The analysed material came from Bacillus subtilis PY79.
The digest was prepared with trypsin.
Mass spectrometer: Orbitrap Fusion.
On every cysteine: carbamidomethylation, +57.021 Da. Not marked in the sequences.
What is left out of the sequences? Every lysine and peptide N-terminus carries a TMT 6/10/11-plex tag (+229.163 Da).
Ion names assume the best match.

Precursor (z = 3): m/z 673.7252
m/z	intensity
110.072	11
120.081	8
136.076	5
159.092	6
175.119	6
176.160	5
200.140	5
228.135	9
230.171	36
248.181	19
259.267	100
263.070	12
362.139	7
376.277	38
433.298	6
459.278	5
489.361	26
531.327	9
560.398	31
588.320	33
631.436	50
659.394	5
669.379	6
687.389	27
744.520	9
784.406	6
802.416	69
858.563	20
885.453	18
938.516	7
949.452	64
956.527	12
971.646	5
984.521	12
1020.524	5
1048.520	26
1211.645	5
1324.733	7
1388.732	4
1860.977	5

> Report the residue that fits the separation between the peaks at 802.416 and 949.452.
Observed 147.036, residue mass 147.035, matched to methionine (M) with oxidation.

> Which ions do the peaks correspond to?
200.140 is internal IN-CO, 228.135 is internal IN, 230.171 is whole tag, 263.070 is internal DM(ox), 362.139 is internal VDM(ox), 376.277 is y1, 459.278 is b3, 489.361 is y2, 560.398 is y3, 588.320 is b4, 631.436 is y4, 659.394 is a5, 669.379 is b5-H2O, 687.389 is b5, 744.520 is y5, 784.406 is b6-H2O, 802.416 is b6, 858.563 is y6, 885.453 is b7-CH4SO, 949.452 is b7, 971.646 is y7, 984.521 is b8-CH4SO, 1020.524 is a8, 1048.520 is b8, 1211.645 is b10-CH4SO, 1324.733 is b11-CH4SO, 1388.732 is b11

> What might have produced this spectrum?
GATEVDM(ox)VINIAALK
Match probability: 99%

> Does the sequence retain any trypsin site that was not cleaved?
None were missed.

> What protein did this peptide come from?
Deoxyribose-phosphate aldolase (deoC, P39121), residues 84 to 98.

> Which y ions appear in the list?
y1, y2, y3, y4, y5, y6 and y7.

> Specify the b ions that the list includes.
b3, b4, b5, b6, b7, b8 and b11.